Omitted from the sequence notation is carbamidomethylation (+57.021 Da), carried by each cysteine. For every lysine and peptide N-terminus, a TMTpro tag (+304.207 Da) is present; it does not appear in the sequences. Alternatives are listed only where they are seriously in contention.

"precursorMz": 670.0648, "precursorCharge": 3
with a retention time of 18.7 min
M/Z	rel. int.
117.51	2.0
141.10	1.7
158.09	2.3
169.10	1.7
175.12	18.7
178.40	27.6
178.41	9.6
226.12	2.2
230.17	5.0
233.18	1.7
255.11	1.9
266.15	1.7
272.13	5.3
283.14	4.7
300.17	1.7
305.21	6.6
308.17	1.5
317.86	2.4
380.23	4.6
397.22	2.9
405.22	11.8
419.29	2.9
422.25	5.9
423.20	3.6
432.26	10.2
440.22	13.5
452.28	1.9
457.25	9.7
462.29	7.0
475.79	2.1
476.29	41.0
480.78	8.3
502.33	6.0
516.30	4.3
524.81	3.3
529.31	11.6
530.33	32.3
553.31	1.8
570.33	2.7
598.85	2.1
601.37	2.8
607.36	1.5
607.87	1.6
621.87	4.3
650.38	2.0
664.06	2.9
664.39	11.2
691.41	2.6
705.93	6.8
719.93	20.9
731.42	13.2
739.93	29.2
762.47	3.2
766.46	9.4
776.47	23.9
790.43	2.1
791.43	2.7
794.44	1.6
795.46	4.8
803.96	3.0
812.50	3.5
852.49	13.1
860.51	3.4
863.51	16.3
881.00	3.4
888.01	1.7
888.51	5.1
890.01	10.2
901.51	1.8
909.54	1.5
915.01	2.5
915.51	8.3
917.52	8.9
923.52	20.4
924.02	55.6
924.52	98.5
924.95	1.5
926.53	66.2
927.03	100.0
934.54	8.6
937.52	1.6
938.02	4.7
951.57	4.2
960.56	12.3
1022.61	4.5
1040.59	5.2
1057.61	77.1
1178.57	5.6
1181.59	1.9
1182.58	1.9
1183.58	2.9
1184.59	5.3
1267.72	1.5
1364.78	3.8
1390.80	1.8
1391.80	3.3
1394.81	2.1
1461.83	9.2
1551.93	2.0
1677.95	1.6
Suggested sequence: PQPPARPPPPVLPANR
Match confidence: 0.99
Other possibilities: none
PTMs: only the fixed ones | Molecular formula: C86[13C]7H151N25[15N]2O22 | Calculated mass: 2007.1703 Da | Precursor error: +1.2 ppm | Backbone bonds with an ion: 12 of 15 | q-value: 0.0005 | Species: Homo sapiens | Observed mass: 2007.173 Da
Fragment matches: PA-CO internal (141.10) | y1-NH3 (158.09) | PA internal (169.10) | y1 (175.12) | QP internal (226.12) | PPA internal (266.15) | y2-NH3 (272.13) | PAN internal (283.14) | whole tag (305.21) | PPAR internal (422.25) | y8++ (432.26) | y4-NH3 (440.22) | y4 (457.25) | b6++ (476.29) | y9++ (480.78) | a2 (502.33) | b7-NH3++ (516.30) | b7++ (524.81) | y10++ (529.31) | b2 (530.33) | y5-NH3 (553.31) | y5 (570.33) | y11-NH3++ (598.85) | PPPPVL internal (601.37) | y11++ (607.36) | y11++ isotope (607.87) | b9++ (621.87) | p-H2O+++ (664.06) | p-NH3+++ (664.39) | y13++ (691.41) | b11++ (719.93) | y14-NH3++ (731.42) | y14++ (739.93) | y7 (766.46) | b12++ (776.47) | y15++ (803.96) | b14++ (860.51) | y8 (863.51) | b6-NH3 (934.54) | b6 (951.57) | y9 (960.56) | y10-NH3 (1040.59) | y10 (1057.61) | y12-NH3 (1267.72) | y13-NH3 (1364.78) | y14-NH3 (1461.83) | b12 (1551.93)

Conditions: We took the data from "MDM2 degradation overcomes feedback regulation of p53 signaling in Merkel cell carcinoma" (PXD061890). The sample originates from Homo sapiens. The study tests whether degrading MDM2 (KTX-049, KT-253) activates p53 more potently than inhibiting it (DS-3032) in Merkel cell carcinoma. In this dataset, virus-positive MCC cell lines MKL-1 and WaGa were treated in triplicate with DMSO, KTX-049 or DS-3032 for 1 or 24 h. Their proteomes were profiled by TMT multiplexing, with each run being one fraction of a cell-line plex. Proteins were subjected to digestion with trypsin. Which instrument and fragmentation? Orbitrap Fusion Lumos and HCD.